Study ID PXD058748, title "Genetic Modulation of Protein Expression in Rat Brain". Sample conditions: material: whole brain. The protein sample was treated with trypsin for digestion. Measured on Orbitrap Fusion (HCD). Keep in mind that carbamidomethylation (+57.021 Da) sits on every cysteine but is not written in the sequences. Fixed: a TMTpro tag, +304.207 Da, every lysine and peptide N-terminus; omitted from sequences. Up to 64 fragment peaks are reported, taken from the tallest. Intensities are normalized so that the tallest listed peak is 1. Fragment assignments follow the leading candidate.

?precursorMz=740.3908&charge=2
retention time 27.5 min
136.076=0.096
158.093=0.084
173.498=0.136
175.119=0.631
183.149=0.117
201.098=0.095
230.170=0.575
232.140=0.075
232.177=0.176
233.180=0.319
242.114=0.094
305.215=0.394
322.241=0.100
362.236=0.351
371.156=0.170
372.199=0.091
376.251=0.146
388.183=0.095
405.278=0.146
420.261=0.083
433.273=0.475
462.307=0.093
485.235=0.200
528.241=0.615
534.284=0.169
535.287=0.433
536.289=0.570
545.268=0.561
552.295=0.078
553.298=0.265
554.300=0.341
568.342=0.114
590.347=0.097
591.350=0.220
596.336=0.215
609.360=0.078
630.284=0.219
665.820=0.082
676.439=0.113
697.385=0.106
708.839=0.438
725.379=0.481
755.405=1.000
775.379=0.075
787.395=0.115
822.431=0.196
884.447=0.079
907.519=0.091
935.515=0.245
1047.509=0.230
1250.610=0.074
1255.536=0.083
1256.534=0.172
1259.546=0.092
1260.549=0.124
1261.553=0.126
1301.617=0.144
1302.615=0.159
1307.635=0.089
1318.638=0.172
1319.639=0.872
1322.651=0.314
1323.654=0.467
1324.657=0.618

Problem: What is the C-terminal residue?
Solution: Arginine (R)

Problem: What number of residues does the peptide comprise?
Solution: A total of 10 residues.

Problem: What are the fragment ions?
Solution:
175.119: y1 +R
545.268: y5
755.405: y7 +PI
884.447: y8 +E
1047.509: y9 +Y
433.273: b1 +Q
596.336: b2 +Y
725.379: b3 +E
822.431: b4 +P
935.515: b5 +I
158.093: y1-NH3
528.241: y5-NH3
405.278: a1
568.342: a2
697.385: a3
907.519: a5
242.114: internal PGS
371.156: internal PGSE
136.076: imm(Y)
305.215: tag ion

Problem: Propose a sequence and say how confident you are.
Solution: QYEPIPGSER (very high, 99%)

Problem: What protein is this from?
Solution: Complement C8 alpha chain (C8a, D3ZWD6), residues 142 to 151.

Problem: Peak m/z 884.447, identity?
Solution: m/z 884.447 corresponds to y8, i.e. the last 8 residues (EPIPGSER), charge 1+.